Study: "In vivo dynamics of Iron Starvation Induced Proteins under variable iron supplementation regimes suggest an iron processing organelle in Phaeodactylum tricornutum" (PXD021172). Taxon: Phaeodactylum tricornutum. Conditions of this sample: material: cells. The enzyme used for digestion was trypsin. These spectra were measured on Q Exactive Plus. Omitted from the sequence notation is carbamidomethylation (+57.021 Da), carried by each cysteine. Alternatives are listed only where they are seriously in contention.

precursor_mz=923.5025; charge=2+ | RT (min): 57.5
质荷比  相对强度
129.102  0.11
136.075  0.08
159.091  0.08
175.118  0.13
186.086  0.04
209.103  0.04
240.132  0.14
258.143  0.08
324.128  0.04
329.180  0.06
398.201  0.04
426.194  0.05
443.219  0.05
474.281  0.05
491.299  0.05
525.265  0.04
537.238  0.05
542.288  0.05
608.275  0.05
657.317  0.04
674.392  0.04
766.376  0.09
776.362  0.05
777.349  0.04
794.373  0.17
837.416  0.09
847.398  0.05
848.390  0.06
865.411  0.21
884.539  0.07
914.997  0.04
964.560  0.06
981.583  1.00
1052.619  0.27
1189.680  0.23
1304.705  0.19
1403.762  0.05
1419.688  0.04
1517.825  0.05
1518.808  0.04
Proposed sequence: ASVANVDHAPPLSIWLR
Estimated probability: 99%
Modifications: none
Chemical formula: C84H132N24O23
Monoisotopic mass: 1844.9897 Da
Error: +0.4 ppm
Explained intensity: 90%
Bonds covered: 11 of 16
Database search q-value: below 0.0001
Neutral mass: 1844.990 Da
Assigned peaks: W immonium = 159.091; y1 = 175.118; int AN = 186.086; int HA = 209.103; b3-H2O = 240.132; b3 = 258.143; int DHA = 324.128; b4 = 329.180; b5-NH3 = 426.194; b5 = 443.219; y3 = 474.281; y8^2 = 491.299; b6-NH3 = 525.265; b6 = 542.288; b7 = 657.317; y5 = 674.392; a8 = 766.376; b8-H2O = 776.362; b8-NH3 = 777.349; b8 = 794.373; a9 = 837.416; b9-H2O = 847.398; b9-NH3 = 848.390; b9 = 865.411; y7 = 884.539; prec-NH3^2 = 914.997; y8-NH3 = 964.560; y8 = 981.583; y9 = 1052.619; y10 = 1189.680; y11 = 1304.705; y12 = 1403.762; y13 = 1517.825